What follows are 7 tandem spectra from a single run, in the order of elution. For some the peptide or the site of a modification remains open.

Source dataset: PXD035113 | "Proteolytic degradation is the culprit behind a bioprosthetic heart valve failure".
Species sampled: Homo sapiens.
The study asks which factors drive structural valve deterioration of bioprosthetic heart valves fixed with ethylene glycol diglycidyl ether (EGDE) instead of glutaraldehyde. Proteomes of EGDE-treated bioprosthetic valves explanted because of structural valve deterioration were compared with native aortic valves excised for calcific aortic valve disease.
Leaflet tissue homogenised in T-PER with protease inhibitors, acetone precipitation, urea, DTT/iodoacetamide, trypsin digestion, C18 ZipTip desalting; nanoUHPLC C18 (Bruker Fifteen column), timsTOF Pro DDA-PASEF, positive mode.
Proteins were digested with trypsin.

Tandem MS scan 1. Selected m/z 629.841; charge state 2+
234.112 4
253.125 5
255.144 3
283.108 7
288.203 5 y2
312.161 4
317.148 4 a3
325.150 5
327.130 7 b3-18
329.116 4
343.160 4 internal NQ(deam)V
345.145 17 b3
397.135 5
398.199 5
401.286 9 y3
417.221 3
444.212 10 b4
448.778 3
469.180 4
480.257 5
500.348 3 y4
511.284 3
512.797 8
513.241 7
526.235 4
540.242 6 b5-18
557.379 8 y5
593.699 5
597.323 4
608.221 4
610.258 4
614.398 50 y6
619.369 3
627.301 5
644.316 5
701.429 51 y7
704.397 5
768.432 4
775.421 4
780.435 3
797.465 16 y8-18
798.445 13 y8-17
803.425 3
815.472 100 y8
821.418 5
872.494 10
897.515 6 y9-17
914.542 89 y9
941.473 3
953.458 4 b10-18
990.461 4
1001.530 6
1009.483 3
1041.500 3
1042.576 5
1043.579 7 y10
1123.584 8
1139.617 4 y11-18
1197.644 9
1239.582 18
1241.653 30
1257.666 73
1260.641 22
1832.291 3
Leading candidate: TNQ(deam)VNSGGVLLR (prob. 50%); else TN(deam)QVNSGGVLLR (prob. 45%)
The doubt is over which residue is modified.
Organism: Homo sapiens
Precursor neutral mass: 1257.667 Da

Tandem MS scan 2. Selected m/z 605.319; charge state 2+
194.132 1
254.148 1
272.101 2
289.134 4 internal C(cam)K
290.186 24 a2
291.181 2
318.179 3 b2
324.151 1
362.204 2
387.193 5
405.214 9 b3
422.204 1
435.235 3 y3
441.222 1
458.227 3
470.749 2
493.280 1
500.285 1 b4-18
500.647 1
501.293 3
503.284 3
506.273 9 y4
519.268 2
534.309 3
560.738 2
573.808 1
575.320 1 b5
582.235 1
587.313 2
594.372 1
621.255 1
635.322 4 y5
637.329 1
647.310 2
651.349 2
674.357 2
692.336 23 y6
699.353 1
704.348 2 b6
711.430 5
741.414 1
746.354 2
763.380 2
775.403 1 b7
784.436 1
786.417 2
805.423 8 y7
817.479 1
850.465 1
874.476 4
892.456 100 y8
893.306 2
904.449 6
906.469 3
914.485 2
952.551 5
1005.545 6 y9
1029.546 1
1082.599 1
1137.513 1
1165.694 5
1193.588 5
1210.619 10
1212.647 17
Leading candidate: (cam)-FISLGEAC(cam)KK (prob. 85%)
Bond coverage: 7 of 9
Organism: Homo sapiens
Precursor neutral mass: 1208.623 Da

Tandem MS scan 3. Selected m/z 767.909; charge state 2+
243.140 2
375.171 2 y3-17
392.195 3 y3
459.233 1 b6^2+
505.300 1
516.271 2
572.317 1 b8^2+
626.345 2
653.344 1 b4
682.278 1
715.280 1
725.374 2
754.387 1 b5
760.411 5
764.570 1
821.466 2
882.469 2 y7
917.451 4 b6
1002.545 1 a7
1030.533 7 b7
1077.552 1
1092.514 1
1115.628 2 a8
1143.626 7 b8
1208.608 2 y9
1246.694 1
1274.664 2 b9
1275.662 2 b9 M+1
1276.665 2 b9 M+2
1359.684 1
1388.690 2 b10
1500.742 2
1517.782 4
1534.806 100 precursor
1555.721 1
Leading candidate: (cam)-IRYYTYLIMNK (prob. 50%)
Precursor neutral mass: 1533.803 Da

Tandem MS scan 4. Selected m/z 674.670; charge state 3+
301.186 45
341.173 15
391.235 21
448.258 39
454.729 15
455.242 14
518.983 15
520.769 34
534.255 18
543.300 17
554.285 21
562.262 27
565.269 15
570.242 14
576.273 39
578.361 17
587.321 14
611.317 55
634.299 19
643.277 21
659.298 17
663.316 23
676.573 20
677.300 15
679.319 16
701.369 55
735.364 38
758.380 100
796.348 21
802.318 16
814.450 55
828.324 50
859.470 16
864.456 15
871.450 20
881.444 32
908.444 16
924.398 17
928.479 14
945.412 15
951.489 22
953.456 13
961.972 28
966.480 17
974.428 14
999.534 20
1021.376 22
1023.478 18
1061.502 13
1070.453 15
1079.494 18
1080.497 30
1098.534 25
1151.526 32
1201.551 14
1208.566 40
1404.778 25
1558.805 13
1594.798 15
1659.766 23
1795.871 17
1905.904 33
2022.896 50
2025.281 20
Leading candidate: no reliable match
Precursor neutral mass: 2020.988 Da

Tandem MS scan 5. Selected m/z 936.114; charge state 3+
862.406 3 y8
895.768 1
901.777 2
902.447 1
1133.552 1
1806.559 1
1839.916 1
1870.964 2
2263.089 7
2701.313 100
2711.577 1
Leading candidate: (cam)-YFKPGMPFDLMVFVTNPDGSPAYR (prob. 20%); else YFK(cam)PGMPFDLMVFVTNPDGSPAYR (prob. 5%)
The doubt is over which residue is modified.
Precursor neutral mass: 2805.320 Da

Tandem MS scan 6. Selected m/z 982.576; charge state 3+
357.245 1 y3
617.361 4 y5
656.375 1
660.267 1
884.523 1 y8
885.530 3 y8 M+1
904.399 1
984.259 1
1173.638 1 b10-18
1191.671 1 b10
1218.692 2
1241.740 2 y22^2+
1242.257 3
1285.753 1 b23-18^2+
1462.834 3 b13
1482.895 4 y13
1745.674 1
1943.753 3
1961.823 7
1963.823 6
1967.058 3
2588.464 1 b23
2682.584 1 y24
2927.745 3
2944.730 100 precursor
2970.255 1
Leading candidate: YVLSPYKLNLVATPLFLKPGIPYPIK isolated at M+1 (prob. 85%)
Bond coverage: 7 of 25
Organism: Homo sapiens
Precursor neutral mass: 2944.706 Da (M+1 peak)

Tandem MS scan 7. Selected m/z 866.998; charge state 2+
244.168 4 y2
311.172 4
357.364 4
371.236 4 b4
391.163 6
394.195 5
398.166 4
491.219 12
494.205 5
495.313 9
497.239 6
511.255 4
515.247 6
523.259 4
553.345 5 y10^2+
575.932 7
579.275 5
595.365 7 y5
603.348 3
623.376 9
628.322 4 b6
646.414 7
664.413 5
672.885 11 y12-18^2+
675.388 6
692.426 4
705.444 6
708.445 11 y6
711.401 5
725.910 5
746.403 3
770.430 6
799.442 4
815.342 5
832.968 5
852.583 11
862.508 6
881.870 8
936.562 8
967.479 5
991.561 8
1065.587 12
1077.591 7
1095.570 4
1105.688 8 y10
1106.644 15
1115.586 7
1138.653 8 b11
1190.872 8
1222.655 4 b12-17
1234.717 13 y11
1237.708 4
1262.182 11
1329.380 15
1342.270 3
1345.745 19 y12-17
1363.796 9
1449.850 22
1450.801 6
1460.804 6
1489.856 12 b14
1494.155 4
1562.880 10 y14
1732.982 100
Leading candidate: AVLSQEGINILTHLPK (prob. 65%)
Precursor neutral mass: 1731.981 Da